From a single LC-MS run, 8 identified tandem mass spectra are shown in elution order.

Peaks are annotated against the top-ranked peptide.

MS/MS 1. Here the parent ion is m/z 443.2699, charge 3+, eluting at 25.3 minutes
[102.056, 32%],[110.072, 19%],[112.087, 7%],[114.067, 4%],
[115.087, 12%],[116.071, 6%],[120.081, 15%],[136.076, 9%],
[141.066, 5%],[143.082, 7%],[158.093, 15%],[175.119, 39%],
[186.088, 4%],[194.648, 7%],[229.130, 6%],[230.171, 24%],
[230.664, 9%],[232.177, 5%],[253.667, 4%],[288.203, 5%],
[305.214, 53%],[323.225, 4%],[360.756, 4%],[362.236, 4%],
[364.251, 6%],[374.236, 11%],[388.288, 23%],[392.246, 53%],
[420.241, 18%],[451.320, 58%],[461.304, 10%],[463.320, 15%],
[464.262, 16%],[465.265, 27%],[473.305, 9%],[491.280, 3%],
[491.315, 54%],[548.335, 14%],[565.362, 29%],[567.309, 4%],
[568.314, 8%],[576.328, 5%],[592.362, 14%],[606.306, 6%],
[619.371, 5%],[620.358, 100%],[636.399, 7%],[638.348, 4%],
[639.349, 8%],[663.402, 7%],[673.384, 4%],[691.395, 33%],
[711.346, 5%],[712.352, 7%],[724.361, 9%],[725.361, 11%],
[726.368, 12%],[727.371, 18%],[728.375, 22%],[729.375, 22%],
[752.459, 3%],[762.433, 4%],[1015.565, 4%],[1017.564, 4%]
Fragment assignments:
102.056 → Imm-E
115.087 → int(AA-CO)
143.082 → int(AA)
158.093 → int(AN-CO)
186.088 → int(AN)
305.214 → tag ion
364.251 → a1
392.246 → b1
451.320 → y1
463.320 → a2
473.305 → b2-H2O
491.315 → b2
548.335 → y2-NH3
565.362 → y2
592.362 → a3
619.371 → y3-NH3
620.358 → b3
636.399 → y3
663.402 → a4
673.384 → b4-H2O
691.395 → b4
762.433 → b5
Potential peptides:
1) (tmtpro)-SVEAANK(tmtpro) picked at isotope +1 [99%]
Chemical formula: C45[13C]14H101N11[15N]4O18 | Share of listed intensity explained: 55% | Backbone bonds with an ion: 6 of 6 | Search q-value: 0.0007

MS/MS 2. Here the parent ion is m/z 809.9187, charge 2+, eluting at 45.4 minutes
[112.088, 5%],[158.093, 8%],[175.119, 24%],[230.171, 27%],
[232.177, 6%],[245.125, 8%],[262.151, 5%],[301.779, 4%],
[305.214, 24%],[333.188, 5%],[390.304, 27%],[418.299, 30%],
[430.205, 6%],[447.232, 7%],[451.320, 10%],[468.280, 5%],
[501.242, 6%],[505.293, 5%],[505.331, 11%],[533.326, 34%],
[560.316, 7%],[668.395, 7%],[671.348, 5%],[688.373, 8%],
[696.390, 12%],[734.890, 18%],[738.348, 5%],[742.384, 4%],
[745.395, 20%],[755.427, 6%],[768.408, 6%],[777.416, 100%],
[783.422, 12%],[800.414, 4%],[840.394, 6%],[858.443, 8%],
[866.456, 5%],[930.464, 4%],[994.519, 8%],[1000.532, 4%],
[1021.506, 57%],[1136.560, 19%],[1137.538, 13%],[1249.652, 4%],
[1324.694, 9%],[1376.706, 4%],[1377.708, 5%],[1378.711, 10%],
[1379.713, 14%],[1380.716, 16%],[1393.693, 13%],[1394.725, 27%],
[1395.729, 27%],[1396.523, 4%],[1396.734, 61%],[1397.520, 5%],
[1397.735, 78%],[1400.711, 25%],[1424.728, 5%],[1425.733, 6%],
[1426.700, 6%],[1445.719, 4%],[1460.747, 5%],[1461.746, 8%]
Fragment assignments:
112.088 → Imm-R-NH3
158.093 → y1-NH3
175.119 → y1
245.125 → y2-NH3
262.151 → y2
305.214 → tag ion
333.188 → y3
390.304 → a1
418.299 → b1
430.205 → y4-NH3
447.232 → y4
505.331 → a2
533.326 → b2
560.316 → y5
668.395 → a3
671.348 → y6-NH3
688.373 → y6
696.390 → b3
755.427 → a4
777.416 → prec-CH4SO 2+
783.422 → b4
800.414 → prec-H2O 2+
858.443 → y8-CH4SO
866.456 → b5-CH4SO
930.464 → b5
994.519 → b6-CH4SO
1021.506 → y9-CH4SO
1379.713 → b10-CH4SO
1380.716 → b10-CH4SO 13C
Potential peptides:
1) (tmtpro)-IDYSM(ox)QLNASR picked at isotope +1 [99%]
Chemical formula: C62[13C]7H113N17[15N]2O23S | Share of listed intensity explained: 50% | Backbone bonds with an ion: 10 of 10 | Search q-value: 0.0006

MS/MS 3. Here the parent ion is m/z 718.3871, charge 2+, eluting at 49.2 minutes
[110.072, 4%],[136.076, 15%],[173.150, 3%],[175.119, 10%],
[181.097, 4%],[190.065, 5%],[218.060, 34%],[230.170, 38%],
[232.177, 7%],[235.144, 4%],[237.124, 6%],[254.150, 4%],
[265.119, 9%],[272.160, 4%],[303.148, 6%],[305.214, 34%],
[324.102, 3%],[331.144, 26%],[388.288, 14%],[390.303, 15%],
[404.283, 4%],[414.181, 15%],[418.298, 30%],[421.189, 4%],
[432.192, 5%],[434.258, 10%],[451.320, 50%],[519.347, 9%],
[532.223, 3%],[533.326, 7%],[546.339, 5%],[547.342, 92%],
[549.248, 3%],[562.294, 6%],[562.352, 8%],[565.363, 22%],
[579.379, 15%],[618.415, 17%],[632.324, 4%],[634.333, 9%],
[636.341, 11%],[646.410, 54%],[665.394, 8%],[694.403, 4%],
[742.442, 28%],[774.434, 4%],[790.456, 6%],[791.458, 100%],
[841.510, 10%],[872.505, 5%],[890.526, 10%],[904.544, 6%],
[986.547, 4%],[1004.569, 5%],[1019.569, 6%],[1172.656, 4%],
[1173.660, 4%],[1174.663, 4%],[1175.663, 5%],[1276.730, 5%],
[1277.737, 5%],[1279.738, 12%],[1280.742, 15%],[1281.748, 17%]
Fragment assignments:
136.076 → Imm-Y
190.065 → a2
218.060 → b2
254.150 → int(GLT-H2O)
272.160 → int(GLT)
303.148 → a3
305.214 → tag ion
331.144 → b3
414.181 → b4-H2O
432.192 → b4
451.320 → y1
562.352 → y2-NH3
579.379 → y2
742.442 → y3
841.510 → y4
1004.569 → y5
Potential peptides:
1) C(cam)GLTYVYQK(tmtpro) [99%]
Chemical formula: C59[13C]7H103N13[15N]2O18S | Share of listed intensity explained: 29% | Backbone bonds with an ion: 7 of 8 | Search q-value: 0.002

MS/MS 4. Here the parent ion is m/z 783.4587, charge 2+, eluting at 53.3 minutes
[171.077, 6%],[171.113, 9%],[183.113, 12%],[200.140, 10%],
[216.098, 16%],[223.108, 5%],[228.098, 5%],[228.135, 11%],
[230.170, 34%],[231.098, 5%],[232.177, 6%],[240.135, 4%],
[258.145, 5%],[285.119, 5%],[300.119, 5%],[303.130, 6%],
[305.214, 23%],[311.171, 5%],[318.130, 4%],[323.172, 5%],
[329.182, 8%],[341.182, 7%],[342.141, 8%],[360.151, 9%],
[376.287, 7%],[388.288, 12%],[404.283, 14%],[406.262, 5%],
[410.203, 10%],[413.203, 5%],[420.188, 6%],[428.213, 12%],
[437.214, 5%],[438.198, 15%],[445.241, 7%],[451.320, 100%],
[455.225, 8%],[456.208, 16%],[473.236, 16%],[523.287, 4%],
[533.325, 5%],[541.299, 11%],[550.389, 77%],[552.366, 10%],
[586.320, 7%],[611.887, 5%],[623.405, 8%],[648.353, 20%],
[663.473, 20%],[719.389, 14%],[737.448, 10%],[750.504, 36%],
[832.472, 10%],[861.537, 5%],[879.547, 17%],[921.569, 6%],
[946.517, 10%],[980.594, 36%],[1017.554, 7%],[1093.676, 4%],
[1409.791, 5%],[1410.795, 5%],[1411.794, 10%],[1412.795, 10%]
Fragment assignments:
171.113 → b2
200.140 → int(NI-CO)
216.098 → int(TN)
228.135 → int(NI)
231.098 → int(TE)
240.135 → b3-H2O
258.145 → b3
285.119 → int(STN-H2O)
300.119 → int(TES-H2O)
303.130 → int(STN)
305.214 → tag ion
311.171 → int(TNI-H2O)
318.130 → int(TES)
329.182 → int(TNI)
341.182 → b4-H2O
360.151 → int(GSTN)
445.241 → a5
451.320 → y1
455.225 → b5-H2O
456.208 → b5-NH3
473.236 → b5
550.389 → y2
586.320 → b6
663.473 → y3
750.504 → y4
861.537 → y5-H2O
879.547 → y5
980.594 → y6
1093.676 → y7
Potential peptides:
1) IGSTNITESIVK(tmtpro) [99%]
Chemical formula: C62[13C]7H121N15[15N]2O23 | Share of listed intensity explained: 60% | Backbone bonds with an ion: 9 of 11 | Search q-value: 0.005 | Taxon: Arabidopsis thaliana

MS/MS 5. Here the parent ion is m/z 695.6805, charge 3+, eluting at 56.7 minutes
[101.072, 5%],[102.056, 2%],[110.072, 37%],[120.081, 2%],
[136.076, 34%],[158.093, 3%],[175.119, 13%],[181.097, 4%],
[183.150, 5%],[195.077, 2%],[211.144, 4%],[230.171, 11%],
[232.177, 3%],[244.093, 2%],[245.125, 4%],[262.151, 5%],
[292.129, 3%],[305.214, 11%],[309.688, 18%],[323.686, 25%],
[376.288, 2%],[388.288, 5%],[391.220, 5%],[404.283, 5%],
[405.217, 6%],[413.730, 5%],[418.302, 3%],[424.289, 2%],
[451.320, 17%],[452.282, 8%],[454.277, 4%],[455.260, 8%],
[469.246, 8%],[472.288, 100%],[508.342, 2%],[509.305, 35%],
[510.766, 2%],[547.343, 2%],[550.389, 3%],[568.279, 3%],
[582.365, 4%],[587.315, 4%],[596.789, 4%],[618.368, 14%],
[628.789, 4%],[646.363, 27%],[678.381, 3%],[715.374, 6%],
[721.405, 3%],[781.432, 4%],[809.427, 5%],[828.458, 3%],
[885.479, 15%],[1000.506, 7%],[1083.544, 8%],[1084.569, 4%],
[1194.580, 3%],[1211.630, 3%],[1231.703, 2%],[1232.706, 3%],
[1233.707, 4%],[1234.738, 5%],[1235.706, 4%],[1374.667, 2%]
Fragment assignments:
101.072 → Imm-Q
110.072 → Imm-H
120.081 → Imm-F
136.076 → Imm-Y
158.093 → y1-NH3
175.119 → y1
183.150 → int(PL-CO)
211.144 → int(PL)
244.093 → int(QD)
245.125 → y2-NH3
262.151 → y2
292.129 → int(YQ)
305.214 → tag ion
323.686 → b3 2+
405.217 → b4 2+
424.289 → a1
452.282 → b1
454.277 → y4-H2O
455.260 → y4-NH3
469.246 → b5 2+
472.288 → y4
509.305 → b2
587.315 → y5
618.368 → a3
628.789 → b8 2+
646.363 → b3
715.374 → y6
781.432 → a4
809.427 → b4
828.458 → y7
885.479 → y8
1000.506 → y9
1083.544 → y10-CH4SO
1374.667 → y12-CH4SO
Potential peptides:
1) (tmtpro)-FGHYQM(ox)DGLQDPLSR picked at isotope +1 [99%]
Chemical formula: C85[13C]7H139N23[15N]2O28S | Share of listed intensity explained: 75% | Backbone bonds with an ion: 13 of 14 | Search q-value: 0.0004

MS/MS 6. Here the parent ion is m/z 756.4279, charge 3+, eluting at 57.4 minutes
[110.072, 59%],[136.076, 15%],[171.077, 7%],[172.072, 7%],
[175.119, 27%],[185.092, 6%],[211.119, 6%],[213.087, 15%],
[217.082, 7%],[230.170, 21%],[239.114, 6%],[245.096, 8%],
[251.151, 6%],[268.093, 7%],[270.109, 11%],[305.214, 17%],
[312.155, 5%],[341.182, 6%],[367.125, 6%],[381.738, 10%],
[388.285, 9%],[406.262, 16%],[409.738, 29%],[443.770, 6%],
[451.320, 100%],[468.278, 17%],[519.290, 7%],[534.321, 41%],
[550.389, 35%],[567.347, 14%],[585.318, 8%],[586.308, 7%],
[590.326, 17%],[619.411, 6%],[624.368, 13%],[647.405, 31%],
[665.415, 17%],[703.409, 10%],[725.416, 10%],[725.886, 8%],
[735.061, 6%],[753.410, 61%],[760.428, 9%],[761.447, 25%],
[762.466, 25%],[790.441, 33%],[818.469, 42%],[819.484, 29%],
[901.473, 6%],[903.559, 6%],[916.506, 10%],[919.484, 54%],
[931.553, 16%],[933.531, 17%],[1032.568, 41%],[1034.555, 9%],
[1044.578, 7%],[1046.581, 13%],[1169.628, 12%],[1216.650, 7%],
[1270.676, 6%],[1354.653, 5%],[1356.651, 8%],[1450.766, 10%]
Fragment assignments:
172.072 → int(NG)
185.092 → int(PD-CO)
213.087 → int(PD)
217.082 → int(DT)
270.109 → int(GPD)
305.214 → tag ion
312.155 → int(PDV)
381.738 → y4 2+
406.262 → b1
451.320 → y1
534.321 → b2
550.389 → y2
619.411 → a3
647.405 → b3
665.415 → y3
753.410 → y12 2+
761.447 → b4
762.466 → y4
818.469 → b5
819.484 → y5
903.559 → a6
916.506 → y6-NH3
931.553 → b6
933.531 → y6
1046.581 → b7
1216.650 → b9-H2O
Potential peptides:
1) (tmtpro)-TQLNGLDTSVNGPDVK(tmtpro) picked at isotope +1 [99%]
Chemical formula: C85[13C]14H166N22[15N]4O33 | Share of listed intensity explained: 52% | Backbone bonds with an ion: 13 of 15 | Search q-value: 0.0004

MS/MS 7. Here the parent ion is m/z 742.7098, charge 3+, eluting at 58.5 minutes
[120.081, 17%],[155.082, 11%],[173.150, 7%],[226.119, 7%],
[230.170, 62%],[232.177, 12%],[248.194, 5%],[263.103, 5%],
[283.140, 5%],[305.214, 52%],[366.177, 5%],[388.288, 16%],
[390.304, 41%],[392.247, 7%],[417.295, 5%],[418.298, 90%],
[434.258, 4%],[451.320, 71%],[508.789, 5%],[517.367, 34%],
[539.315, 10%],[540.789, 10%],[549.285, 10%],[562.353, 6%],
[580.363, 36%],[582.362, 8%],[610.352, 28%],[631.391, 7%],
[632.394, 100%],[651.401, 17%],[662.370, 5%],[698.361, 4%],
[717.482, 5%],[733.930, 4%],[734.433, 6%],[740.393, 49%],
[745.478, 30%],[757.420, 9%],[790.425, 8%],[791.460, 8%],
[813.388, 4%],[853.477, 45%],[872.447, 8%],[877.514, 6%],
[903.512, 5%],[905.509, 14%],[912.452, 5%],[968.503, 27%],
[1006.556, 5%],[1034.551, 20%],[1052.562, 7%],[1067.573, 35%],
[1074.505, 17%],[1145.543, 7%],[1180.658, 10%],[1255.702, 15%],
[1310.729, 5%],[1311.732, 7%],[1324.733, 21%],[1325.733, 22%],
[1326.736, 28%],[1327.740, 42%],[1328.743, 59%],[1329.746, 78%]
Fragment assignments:
120.081 → Imm-F
305.214 → tag ion
392.247 → b1
451.320 → y1
508.789 → y8-CH4SO 2+
539.315 → b2
540.789 → y8 2+
562.353 → y2-H2O
580.363 → y2
582.362 → a3
610.352 → b3
651.401 → y3
734.433 → y4-CH4SO
757.420 → b4
791.460 → y5-CH4SO
872.447 → b5
1074.505 → b7
1145.543 → b8
Potential peptides:
1) (tmtpro)-SFAFDSDAPGAGM(ox)AEK(tmtpro) picked at isotope +1 [98%]
Chemical formula: C85[13C]14H151N19[15N]4O32S | Share of listed intensity explained: 24% | Backbone bonds with an ion: 10 of 15 | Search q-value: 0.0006

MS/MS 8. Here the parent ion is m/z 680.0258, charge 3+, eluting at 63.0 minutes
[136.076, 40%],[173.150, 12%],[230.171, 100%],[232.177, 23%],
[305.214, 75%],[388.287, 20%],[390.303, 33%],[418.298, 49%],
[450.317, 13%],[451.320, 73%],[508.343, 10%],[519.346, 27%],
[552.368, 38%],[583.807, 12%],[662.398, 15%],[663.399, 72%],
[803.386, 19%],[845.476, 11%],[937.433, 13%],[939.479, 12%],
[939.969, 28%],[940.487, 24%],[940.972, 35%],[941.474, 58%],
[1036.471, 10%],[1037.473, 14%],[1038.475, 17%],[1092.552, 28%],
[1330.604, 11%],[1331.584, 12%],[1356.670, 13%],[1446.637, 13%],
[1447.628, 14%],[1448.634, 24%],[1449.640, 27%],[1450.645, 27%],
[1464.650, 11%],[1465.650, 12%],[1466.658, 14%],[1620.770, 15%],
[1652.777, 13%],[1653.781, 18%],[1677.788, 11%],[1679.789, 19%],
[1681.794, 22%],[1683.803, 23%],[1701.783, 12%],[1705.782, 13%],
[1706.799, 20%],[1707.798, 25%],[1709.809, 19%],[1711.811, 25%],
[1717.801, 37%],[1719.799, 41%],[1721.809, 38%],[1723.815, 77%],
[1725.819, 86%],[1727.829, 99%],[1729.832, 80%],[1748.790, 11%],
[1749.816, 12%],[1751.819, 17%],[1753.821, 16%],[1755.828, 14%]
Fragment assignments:
136.076 → Imm-Y
305.214 → tag ion
390.303 → a1
418.298 → b1
451.320 → y1
519.346 → b2
552.368 → y2
663.399 → y3-H2O
845.476 → b4
1092.552 → y6
1356.670 → y8
1620.770 → y10
Potential peptides:
1) (tmtpro)-LTYYTPEYETK(tmtpro) and a sodium ion in place of a proton (+21.982 Da), position not fixed by the fragments [90%]

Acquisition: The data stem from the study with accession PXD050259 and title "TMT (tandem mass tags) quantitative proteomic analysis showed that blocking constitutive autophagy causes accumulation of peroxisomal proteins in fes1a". Taxonomy: Arabidopsis thaliana. Recorded for this sample: material: seedlings; medium: MS solid medium. The proteins underwent trypsin digestion. Instrument used: Q Exactive HF. Fragmentation used: HCD.